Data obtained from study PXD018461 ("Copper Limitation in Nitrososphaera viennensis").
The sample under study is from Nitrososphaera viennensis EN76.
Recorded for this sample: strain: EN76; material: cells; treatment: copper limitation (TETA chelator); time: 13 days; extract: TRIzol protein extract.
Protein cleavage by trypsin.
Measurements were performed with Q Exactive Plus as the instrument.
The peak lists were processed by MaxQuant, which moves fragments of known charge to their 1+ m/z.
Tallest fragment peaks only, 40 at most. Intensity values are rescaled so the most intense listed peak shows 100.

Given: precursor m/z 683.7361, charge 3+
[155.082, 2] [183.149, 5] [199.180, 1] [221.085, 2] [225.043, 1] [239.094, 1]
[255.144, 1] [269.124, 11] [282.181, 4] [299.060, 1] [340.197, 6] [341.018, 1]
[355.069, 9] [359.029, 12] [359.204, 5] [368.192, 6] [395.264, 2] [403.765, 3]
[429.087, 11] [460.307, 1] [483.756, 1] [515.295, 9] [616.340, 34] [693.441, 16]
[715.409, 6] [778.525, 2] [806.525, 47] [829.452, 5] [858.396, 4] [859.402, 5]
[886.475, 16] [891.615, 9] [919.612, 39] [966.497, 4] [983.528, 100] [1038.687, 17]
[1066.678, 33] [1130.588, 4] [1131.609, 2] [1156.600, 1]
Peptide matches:
1) GAVRIPVILFPGNVTGVSPR 0.99
Mods: none; Precursor mass error: -1.5 ppm; Backbone bonds with an ion: 10 of 19; Species: Nitrososphaera viennensis; Residues whose order the peaks leave open: G1-V7, G16-V17, S18-R20
Peaks accounted for:
[155.082, 2](PG internal) [183.149, 5](?) [199.180, 1](?) [221.085, 2](?) [225.043, 1](?) [239.094, 1](?)
[255.144, 1](y2-NH3) [269.124, 11](PGN internal) [282.181, 4](?) [299.060, 1](?) [340.197, 6](?) [341.018, 1](?)
[355.069, 9](?) [359.029, 12](?) [359.204, 5](y3) [368.192, 6](PGNV internal) [395.264, 2](?) [403.765, 3](b8^2)
[429.087, 11](?) [460.307, 1](b9^2) [483.756, 1](y10-NH3^2) [515.295, 9](y5) [616.340, 34](y6) [693.441, 16](b7)
[715.409, 6](y7) [778.525, 2](a8) [806.525, 47](b8) [829.452, 5](y8) [858.396, 4](?) [859.402, 5](?)
[886.475, 16](y9) [891.615, 9](a9) [919.612, 39](b9) [966.497, 4](y10-NH3) [983.528, 100](y10) [1038.687, 17](a10)
[1066.678, 33](b10) [1130.588, 4](y11) [1131.609, 2](?) [1156.600, 1](?)